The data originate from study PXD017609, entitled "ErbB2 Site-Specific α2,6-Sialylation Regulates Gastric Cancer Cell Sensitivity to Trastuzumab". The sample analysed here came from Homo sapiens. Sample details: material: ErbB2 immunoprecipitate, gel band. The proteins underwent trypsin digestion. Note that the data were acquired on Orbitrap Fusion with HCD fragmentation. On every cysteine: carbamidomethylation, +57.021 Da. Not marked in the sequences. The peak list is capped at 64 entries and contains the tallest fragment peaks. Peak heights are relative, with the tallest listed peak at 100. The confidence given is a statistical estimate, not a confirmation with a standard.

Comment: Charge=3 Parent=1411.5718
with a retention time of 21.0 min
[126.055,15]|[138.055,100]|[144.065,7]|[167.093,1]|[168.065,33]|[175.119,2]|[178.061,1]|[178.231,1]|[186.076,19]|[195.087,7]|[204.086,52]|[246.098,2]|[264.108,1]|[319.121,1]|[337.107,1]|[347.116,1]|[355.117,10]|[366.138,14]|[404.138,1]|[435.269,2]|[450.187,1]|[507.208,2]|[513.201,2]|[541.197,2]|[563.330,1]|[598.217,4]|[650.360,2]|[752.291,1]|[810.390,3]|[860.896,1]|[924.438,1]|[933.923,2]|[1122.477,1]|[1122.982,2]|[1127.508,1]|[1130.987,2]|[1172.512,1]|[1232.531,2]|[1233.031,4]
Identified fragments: 138.055 = ox HexNAc fragment | 204.086 = ox HexNAc | 168.065 = ox HexNAc-2H2O | 186.076 = ox HexNAc-H2O | 366.138 = ox HexHexNAc | 355.117 = b3 | 144.065 = ox HexNAc fragment | 195.087 = b2 | 1233.031 = Y1++ isotope | 598.217 = b5 | 810.390 = y6 | 175.119 = y1 | 650.360 = y5 | 513.201 = a4 | 435.269 = y3 | 1232.531 = Y1++ | 541.197 = b4 | 1130.987 = Y0++ | 752.291 = b7 | 319.121 = internal-CW-CO | 167.093 = a2 | 404.138 = internal-CWG | 178.061 = b3++ | 860.896 = y15++ | 337.107 = b3-H2O | 563.330 = y4 | 347.116 = internal-CW | 924.438 = y7
Possible sequences:
#1 GHCWGPGPTQCVNCSQFLR plus an N-glycan near 1972 Da; its composition is open, 0.90